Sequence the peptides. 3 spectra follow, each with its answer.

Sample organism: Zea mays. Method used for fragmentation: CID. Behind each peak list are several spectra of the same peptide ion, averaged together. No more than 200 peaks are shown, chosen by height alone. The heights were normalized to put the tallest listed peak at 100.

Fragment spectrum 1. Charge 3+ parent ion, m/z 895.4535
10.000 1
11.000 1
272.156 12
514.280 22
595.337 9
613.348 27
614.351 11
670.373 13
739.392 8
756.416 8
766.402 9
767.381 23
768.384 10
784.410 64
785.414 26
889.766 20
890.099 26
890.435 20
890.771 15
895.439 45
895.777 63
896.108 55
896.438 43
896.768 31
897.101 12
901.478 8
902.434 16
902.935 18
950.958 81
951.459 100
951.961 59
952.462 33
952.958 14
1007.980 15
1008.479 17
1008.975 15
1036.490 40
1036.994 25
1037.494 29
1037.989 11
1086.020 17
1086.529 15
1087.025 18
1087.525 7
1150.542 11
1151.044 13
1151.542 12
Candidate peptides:
#1 SIAIEVGNPPPGDDGGAHVPVIC(+57.02)GLSR 0.90
Calculated mass: 2683.3388 Da | Matched intensity: 94% | Order not fixed by the main ion series: S1-A3, P10-V19, P20-R27
Fragment matches: 951.459 is y19(2+) isotope, 950.958 is y19(2+), 784.410 is b8, 895.777 is p(3+) isotope, 951.961 is y19(2+) 2nd isotope, 896.108 is p(3+) 2nd isotope, 895.439 is p(3+), 896.438 is p(3+) 3rd isotope, 1036.490 is y21(2+), 952.462 is y19(2+) 3rd isotope, 1037.494 is y21(2+) 2nd isotope, 613.348 is b6, 890.099 is p-NH3(3+) isotope, 785.414 is b8 isotope, 1036.994 is y21(2+) isotope, 767.381 is b8-NH3, 514.280 is b5, 889.766 is p-NH3(3+), 890.435 is p-NH3(3+) 2nd isotope, 1087.025 is y22(2+) 2nd isotope, 902.935 is y18(2+) isotope, 1008.479 is y20(2+) isotope, 1086.020 is y22(2+), 902.434 is y18(2+), 1008.975 is y20(2+) 2nd isotope, 1086.529 is y22(2+) isotope, 1007.980 is y20(2+), 890.771 is p-NH3(3+) 3rd isotope, 1151.044 is y23(2+) isotope, 670.373 is b7, 1151.542 is y23(2+) 2nd isotope, 272.156 is b3, 1150.542 is y23(2+), 1037.989 is y21(2+) 3rd isotope, 614.351 is b6 isotope, 768.384 is b8-NH3 isotope, 595.337 is b6-H2O, 766.402 is b8-H2O, 756.416 is a8, 901.478 is y8, 1087.525 is y22(2+) 3rd isotope

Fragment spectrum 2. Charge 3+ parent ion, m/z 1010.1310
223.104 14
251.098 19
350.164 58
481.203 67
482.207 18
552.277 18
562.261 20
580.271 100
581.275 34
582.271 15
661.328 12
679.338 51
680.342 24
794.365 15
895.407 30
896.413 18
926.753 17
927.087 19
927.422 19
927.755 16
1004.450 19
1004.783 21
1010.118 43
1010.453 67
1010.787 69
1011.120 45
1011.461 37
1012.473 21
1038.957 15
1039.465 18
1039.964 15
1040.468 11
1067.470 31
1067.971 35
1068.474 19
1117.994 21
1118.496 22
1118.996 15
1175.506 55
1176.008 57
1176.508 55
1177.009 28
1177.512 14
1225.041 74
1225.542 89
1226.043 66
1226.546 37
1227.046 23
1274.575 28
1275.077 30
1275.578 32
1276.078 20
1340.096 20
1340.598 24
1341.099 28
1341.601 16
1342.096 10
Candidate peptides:
#1 SYVMVVDTGSSLTWLQC(+57.02)SPC(+57.02)VVSC(+57.02)HR 0.90
Calculated mass: 3027.3711 Da | Matched intensity: 94% | Order not fixed by the main ion series: S1-Y2, S10-R26
Fragment matches: 580.271 is b5, 1225.542 is y21(2+) isotope, 1225.041 is y21(2+), 1010.787 is p(3+) 2nd isotope, 1010.453 is p(3+) isotope, 481.203 is b4, 1226.043 is y21(2+) 2nd isotope, 350.164 is b3, 1176.008 is y20(2+) isotope, 1176.508 is y20(2+) 2nd isotope, 1175.506 is y20(2+), 679.338 is b6, 1011.120 is p(3+) 3rd isotope, 1010.118 is p(3+), 1226.546 is y21(2+) 3rd isotope, 1067.971 is y18(2+) isotope, 581.275 is b5 isotope, 1275.578 is y22(2+) 2nd isotope, 1067.470 is y18(2+), 895.407 is b8, 1275.077 is y22(2+) isotope, 1177.009 is y20(2+) 3rd isotope, 1274.575 is y22(2+), 1341.099 is y23(2+) 2nd isotope, 680.342 is b6 isotope, 1340.598 is y23(2+) isotope, 1118.496 is y19(2+) isotope, 1004.783 is p-NH3(3+) isotope, 1117.994 is y19(2+), 1276.078 is y22(2+) 3rd isotope, 562.261 is b5-H2O, 1340.096 is y23(2+), 927.087 is y24(3+) isotope, 1068.474 is y18(2+) 2nd isotope, 1004.450 is p-NH3(3+), 251.098 is b2, 927.422 is y24(3+) 2nd isotope, 552.277 is a5, 1039.465 is y17(2+) isotope, 482.207 is b4 isotope, 896.413 is b8 isotope, 926.753 is y24(3+), 1341.601 is y23(2+) 3rd isotope, 927.755 is y24(3+) 3rd isotope, 794.365 is b7, 1038.957 is y17(2+), 1039.964 is y17(2+) 2nd isotope, 582.271 is b5 2nd isotope, 1118.996 is y19(2+) 2nd isotope, 223.104 is a2, 661.328 is b6-H2O, 1040.468 is y17(2+) 3rd isotope

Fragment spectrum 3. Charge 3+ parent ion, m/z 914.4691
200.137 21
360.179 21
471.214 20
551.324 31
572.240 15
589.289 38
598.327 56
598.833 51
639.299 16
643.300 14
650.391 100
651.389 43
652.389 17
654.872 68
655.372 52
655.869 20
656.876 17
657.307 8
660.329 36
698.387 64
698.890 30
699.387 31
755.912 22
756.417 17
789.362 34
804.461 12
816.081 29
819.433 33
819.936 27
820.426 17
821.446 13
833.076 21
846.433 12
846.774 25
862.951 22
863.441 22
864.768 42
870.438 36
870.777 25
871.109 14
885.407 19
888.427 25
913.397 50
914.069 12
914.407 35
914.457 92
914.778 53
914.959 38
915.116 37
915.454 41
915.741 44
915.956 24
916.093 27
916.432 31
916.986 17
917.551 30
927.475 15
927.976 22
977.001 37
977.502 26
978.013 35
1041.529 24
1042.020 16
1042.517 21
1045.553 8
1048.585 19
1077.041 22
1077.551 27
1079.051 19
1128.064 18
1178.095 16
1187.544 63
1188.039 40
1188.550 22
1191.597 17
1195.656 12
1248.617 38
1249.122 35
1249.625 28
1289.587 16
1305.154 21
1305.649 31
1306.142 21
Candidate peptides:
#1 RIPPSVPGIMFLSGGQSEVEATQNLN 0.99
Calculated mass: 2740.3854 Da | Matched intensity: 68% | Order not fixed by the main ion series: R1-S5, P7-G8, G15-Q16, T22-Q23
Fragment matches: 650.391 is b6, 914.457 is p(3+), 654.872 is b12(2+), 698.387 is b13(2+), 598.327 is b11(2+), 914.778 is p(3+) isotope, 655.372 is b12(2+) isotope, 598.833 is b11(2+) isotope, 651.389 is b6 isotope, 915.454 is p(3+) 3rd isotope, 589.289 is y5, 1248.617 is b24(2+), 977.001 is b19(2+), 915.116 is p(3+) 2nd isotope, 870.438 is y8-H2O, 660.329 is y6, 1249.122 is b24(2+) isotope, 978.013 is b19(2+) 2nd isotope, 789.362 is y7, 819.433 is b16(2+), 551.324 is b5, 1305.649 is b25(2+) isotope, 699.387 is b13(2+) 2nd isotope, 698.890 is b13(2+) isotope, 917.551 is b9, 1249.625 is b24(2+) 2nd isotope, 819.936 is b16(2+) isotope, 1077.551 is b21(2+) isotope, 977.502 is b19(2+) isotope, 888.427 is y8, 1041.529 is b20(2+), 1077.041 is b21(2+), 863.441 is b17(2+) isotope, 862.951 is b17(2+), 927.976 is b18(2+) isotope, 1305.154 is b25(2+), 360.179 is y3, 1042.517 is b20(2+) 2nd isotope, 1306.142 is b25(2+) 2nd isotope, 471.214 is y4-NH3, 655.869 is b12(2+) 2nd isotope, 1048.585 is b10, 820.426 is b16(2+) 2nd isotope, 652.389 is b6 2nd isotope, 1191.597 is b23(2+), 1289.587 is y12, 1042.020 is b20(2+) isotope, 927.475 is b18(2+), 643.300 is y6-NH3, 804.461 is b8, 1195.656 is b11